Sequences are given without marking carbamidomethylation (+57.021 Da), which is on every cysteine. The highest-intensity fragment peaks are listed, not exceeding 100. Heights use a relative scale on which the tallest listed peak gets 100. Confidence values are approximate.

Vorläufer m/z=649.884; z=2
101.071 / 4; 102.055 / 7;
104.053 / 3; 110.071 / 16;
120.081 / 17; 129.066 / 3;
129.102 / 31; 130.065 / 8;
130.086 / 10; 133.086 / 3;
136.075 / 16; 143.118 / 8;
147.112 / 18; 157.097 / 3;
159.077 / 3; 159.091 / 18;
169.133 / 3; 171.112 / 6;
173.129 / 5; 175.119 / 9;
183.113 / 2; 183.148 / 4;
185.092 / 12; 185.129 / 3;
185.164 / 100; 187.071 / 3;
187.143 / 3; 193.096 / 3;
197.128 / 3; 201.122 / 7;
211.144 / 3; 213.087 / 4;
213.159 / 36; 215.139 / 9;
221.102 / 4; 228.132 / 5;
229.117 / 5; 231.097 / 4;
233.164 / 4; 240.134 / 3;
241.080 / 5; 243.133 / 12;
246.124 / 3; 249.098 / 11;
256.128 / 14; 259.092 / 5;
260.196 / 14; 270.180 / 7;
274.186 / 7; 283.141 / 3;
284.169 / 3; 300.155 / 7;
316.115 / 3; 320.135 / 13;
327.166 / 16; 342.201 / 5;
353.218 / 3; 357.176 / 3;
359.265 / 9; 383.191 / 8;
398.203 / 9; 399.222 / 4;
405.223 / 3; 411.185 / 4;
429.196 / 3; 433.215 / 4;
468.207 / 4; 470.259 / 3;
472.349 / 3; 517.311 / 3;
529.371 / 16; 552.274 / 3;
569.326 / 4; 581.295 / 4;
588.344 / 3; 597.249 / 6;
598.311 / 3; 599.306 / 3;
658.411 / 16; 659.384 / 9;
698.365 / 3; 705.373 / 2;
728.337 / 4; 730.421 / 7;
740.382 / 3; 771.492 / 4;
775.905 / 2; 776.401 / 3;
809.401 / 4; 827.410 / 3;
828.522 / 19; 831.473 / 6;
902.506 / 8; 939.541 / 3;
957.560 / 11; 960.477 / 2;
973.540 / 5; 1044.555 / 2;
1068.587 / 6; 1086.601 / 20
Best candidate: VIQ[+0.9840]EGLEGLVLK (prob. 99%)
Mods: deamidation on Q3; Molecular formula: C59H103N13O19; Intensity explained: 46%; Backbone bonds with an ion: 10 of 11; Taxon: Homo sapiens; Precursor neutral mass: 1297.753 Da; Residues whose order the peaks leave open: V1-I2
Peak assignments: y1 147.112; y2 260.196; y3 359.265; y4 472.349; y5 529.371; y6 658.411; y7 771.492; y8 828.522; y9 957.560; y10 1086.601; b2 213.159; b3 342.201; b8 827.410; y1-18 129.102; y1-17 130.086; y9-18 939.541; y10-18 1068.587; b8-18 809.401; a2 185.164; internal-GLV 270.180; internal-EGL 300.155; internal-Q[+0.9840]EG 316.115; internal-GLEG 357.176; internal-EGLV 399.222; internal-IQ[+0.9840]EG 429.196; Imm-E 102.055

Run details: The biological material was derived from Homo sapiens. Enzyme used for proteolysis: trypsin. How were the spectra acquired? On Q Exactive, using HCD.